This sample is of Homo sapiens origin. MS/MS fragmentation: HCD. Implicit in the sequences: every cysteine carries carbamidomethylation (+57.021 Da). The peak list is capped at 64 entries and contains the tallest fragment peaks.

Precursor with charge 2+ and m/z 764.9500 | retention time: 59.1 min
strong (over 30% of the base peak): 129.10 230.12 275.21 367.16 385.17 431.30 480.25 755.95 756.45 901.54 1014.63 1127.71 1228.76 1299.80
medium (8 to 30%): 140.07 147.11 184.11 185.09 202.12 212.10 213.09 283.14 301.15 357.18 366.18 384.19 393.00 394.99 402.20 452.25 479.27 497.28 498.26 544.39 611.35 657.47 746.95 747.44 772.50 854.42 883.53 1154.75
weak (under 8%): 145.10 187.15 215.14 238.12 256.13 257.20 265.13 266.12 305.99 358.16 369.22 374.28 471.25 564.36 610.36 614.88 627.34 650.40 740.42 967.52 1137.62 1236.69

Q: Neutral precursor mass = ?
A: Computed: 1527.885 Da. Method: (m/z − 1.00728) × 2.

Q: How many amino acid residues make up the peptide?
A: Number of residues: 14.

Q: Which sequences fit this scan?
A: QTATLIEDILGVKK
Confidence: fairly high, 90%
Runners-up: -

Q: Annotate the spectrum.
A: {"129.10": "y1-H2O", "147.11": "y1", "187.15": "internal TL-CO", "202.12": "a2", "212.10": "b2-H2O", "213.09": "b2-NH3", "215.14": "internal TL", "230.12": "b2", "257.20": "y2-H2O", "275.21": "y2", "283.14": "b3-H2O", "301.15": "b3", "358.16": "internal IED", "374.28": "y3", "384.19": "b4-H2O", "385.17": "b4-NH3", "402.20": "b4", "431.30": "y4", "471.25": "internal LIED", "497.28": "b5-H2O", "498.26": "b5-NH3", "544.39": "y5", "564.36": "y10++", "610.36": "b6-H2O", "611.35": "b6-NH3", "614.88": "y11++", "650.40": "y12++", "657.47": "y6", "755.95": "parent-H2O++", "756.45": "parent-NH3++", "772.50": "y7", "854.42": "b8-H2O", "883.53": "y8-H2O", "901.54": "y8", "967.52": "b9-H2O", "1014.63": "y9", "1127.71": "y10", "1137.62": "b11-H2O", "1228.76": "y11", "1236.69": "b12-H2O", "1299.80": "y12"}

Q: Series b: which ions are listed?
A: b2, b3 and b4.

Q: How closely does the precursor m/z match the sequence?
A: By calculation the m/z is 764.9509, which means an error of -1.2 ppm.

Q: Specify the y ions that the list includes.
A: y1, y2, y3, y4, y5, y6, y7, y8, y9, y10, y11 and y12.